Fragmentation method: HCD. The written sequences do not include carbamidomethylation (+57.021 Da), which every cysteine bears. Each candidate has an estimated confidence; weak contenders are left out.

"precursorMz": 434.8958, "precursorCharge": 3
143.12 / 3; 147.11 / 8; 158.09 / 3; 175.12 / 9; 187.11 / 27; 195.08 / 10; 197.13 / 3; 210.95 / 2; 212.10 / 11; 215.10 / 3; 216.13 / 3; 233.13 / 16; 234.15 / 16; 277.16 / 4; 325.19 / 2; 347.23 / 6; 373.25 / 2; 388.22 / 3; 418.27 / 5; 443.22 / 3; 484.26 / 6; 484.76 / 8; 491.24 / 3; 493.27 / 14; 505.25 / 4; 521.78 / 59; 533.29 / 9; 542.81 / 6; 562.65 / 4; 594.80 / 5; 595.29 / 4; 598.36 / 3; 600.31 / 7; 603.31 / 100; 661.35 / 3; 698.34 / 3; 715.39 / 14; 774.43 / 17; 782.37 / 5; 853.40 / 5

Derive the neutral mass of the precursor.
1301.666 Da, obtained as 3 × (m/z − 1.00728).

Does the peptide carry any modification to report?
The answer is no.

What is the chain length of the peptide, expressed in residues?
Peptide length = 11 residues.

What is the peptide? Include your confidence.
  PYGNRPLCIGR, probability 99%

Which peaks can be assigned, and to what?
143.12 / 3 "unassigned"; 147.11 / 8 "unassigned"; 158.09 / 3 "y1-NH3"; 175.12 / 9 "y1"; 187.11 / 27 "unassigned"; 195.08 / 10 "unassigned"; 197.13 / 3 "unassigned"; 210.95 / 2 "unassigned"; 212.10 / 11 "unassigned"; 215.10 / 3 "unassigned"; 216.13 / 3 "unassigned"; 233.13 / 16 "a2"; 234.15 / 16 "unassigned"; 277.16 / 4 "unassigned"; 325.19 / 2 "unassigned"; 347.23 / 6 "unassigned"; 373.25 / 2 "unassigned"; 388.22 / 3 "unassigned"; 418.27 / 5 "unassigned"; 443.22 / 3 "unassigned"; 484.26 / 6 "unassigned"; 484.76 / 8 "y8-NH3 2+"; 491.24 / 3 "internal YGNR"; 493.27 / 14 "y8 2+"; 505.25 / 4 "y4"; 521.78 / 59 "y9 2+"; 533.29 / 9 "unassigned"; 542.81 / 6 "unassigned"; 562.65 / 4 "unassigned"; 594.80 / 5 "y10-NH3 2+"; 595.29 / 4 "unassigned"; 598.36 / 3 "unassigned"; 600.31 / 7 "unassigned"; 603.31 / 100 "y10 2+"; 661.35 / 3 "unassigned"; 698.34 / 3 "unassigned"; 715.39 / 14 "y6"; 774.43 / 17 "unassigned"; 782.37 / 5 "unassigned"; 853.40 / 5 "unassigned"

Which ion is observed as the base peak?
Identity of m/z 603.31: y10 2+ - the last 10 residues (YGNRPLCIGR), charge 2+.

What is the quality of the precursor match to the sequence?
The m/z should be 434.8960 in theory, so the error is -0.5 ppm.